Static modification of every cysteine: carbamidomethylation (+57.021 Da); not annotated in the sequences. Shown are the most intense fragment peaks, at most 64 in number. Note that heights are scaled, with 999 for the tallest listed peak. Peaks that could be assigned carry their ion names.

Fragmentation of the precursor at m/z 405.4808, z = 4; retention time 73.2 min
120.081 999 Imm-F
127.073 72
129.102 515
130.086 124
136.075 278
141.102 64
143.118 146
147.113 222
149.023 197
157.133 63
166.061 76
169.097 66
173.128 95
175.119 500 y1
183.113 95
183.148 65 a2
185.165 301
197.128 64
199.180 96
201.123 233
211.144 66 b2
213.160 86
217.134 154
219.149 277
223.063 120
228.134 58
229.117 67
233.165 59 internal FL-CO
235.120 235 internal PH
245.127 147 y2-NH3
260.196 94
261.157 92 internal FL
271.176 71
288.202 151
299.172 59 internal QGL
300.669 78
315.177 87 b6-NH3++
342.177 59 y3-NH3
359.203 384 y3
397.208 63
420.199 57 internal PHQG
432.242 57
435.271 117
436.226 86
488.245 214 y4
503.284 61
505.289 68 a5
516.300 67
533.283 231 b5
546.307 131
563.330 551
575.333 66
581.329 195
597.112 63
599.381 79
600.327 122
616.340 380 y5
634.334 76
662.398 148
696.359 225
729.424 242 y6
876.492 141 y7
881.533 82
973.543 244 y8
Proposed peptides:
#1 IPHQGLPFLKEPSR | 0.99
Calculated mass: 1617.8991 Da | Error: -3.1 ppm | Bonds covered: 9 of 13 | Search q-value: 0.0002 | From protein: DnaJ homolog subfamily B member 13 (G4VQD2) | Species: Schistosoma mansoni | Neutral mass: 1617.894 Da | Order not shown by the fragments: I1-P2, H3-G5, P12-S13

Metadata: The sample was obtained from Schistosoma mansoni. The sample: material: male posterior third (back end); time: adult, 45 days after mouse infection; sex: male. The enzyme used for digestion was trypsin.